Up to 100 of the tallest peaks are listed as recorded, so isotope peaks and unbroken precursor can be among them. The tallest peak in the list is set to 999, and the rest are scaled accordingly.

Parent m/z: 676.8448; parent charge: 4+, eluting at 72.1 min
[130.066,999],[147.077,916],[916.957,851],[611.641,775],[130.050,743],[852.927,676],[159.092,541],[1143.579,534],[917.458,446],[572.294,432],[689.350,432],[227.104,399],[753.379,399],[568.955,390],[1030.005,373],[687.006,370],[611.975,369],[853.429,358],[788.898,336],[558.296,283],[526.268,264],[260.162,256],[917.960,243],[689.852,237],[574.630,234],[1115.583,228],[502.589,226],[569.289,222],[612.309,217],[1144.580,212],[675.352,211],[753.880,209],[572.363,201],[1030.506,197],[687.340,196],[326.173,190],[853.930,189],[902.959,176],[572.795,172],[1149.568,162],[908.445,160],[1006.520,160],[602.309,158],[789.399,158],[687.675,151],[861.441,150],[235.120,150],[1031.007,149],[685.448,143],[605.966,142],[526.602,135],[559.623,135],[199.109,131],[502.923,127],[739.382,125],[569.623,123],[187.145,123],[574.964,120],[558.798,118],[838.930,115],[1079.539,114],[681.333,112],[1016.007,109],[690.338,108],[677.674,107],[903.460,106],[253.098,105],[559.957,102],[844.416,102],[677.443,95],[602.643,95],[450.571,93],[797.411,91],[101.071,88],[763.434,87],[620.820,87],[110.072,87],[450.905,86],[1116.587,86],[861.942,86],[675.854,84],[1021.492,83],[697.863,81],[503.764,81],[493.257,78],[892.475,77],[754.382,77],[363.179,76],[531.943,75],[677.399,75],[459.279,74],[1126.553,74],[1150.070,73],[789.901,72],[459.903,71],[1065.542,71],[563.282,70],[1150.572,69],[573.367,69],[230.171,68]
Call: (+229.16)-VYRDENHPHQAQQPEVWTIQ
Reliability: 99%
Not ruled out: n/a
Chemical formula: C117[13C]4H179N34[15N]O36
Precursor mass error: +5.3 ppm
Cleavages seen: 14 of 19
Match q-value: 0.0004
Protein: Large ribosomal subunit protein uL13 (rplM, B8FW04)
Organism: Desulfitobacterium hafniense
Ions assigned: imm. Q at 101.071; imm. H at 110.072; y1+ at 147.077; imm. W at 159.092; int PE-CO at 199.109; int PE at 227.104; whole tag at 230.171; int HP at 235.120; y2+ at 260.162; int PEV at 326.173; int PHQ at 363.179; b9+++ at 459.903; b10+++ at 502.589; b10+++ M+1 at 502.923; b6++ at 503.764; b11+++ at 526.268; b11+++ M+1 at 526.602; b12+++ at 568.955; b12+++ M+1 at 569.289; b12+++ M+2 at 569.623; b7++ at 572.294; b7++ M+1 at 572.795; b13+++ at 611.641; b13+++ M+1 at 611.975; b13+++ M+2 at 612.309; b8++ at 620.820; b15+++ at 687.006; b15+++ M+1 at 687.340; b15+++ M+2 at 687.675; b9++ at 689.350; b9++ M+1 at 689.852; int PHQAQQ at 690.338; b10++ at 753.379; b10++ M+1 at 753.880; b10++ M+2 at 754.382; b4+ at 763.434; b11++ at 788.898; b11++ M+1 at 789.399; b11++ M+2 at 789.901; b12-NH3++ at 844.416; b12++ at 852.927; b12++ M+1 at 853.429; b12++ M+2 at 853.930; b5+ at 892.475; b13-NH3++ at 908.445; b13++ at 916.957; b13++ M+1 at 917.458; b13++ M+2 at 917.960; b6+ at 1006.520; b15-NH3++ at 1021.492; b15++ at 1030.005; b15++ M+1 at 1030.506; b15++ M+2 at 1031.007; b16++ at 1079.539; a7+ at 1115.583; a7+ M+1 at 1116.587; b7-NH3+ at 1126.553; b7+ at 1143.579; b7+ M+1 at 1144.580

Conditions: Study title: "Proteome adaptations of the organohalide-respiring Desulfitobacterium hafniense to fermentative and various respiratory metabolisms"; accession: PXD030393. Taxonomy: Desulfitobacterium hafniense DCB-2. Recorded for this sample: strain: DCB-2; material: cells; extract: OFF-Gel peptide fraction; fraction: 04. The enzyme used for digestion was trypsin. Spectra were recorded on Orbitrap Fusion Lumos using HCD fragmentation.